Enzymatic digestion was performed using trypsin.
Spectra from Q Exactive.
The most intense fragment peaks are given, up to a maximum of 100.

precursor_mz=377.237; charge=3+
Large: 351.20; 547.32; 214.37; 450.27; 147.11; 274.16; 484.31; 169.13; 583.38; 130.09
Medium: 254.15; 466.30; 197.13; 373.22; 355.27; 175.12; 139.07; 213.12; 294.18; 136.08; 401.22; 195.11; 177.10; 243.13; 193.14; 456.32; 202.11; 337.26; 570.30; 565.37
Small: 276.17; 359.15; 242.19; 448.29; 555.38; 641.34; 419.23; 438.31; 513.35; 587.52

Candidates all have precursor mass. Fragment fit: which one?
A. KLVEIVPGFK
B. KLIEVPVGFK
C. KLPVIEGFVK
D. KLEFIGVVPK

KLIEVPVGFK, choice B. Matched ions (b and y): 7 for A, 10 for B, 5 for C and 2 for D.

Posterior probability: 99%
Ion assignments: y1 = 147.11; y2 = 294.18; y3 = 351.20; y4 = 450.27; y5 = 547.32; y5^2+ = 274.16; b2 = 242.19; b3 = 355.27; b4 = 484.31; b5 = 583.38; y1-NH3 = 130.09; y2-H2O = 276.17; b3-H2O = 337.26; b3-H2O^2+ = 169.13; b4-H2O = 466.30; b5-H2O = 565.37; a4 = 456.32; a5 = 555.38; int(VP) = 197.13; int(IE) = 243.13; int(PVG) = 254.15; int(PVGF) = 401.22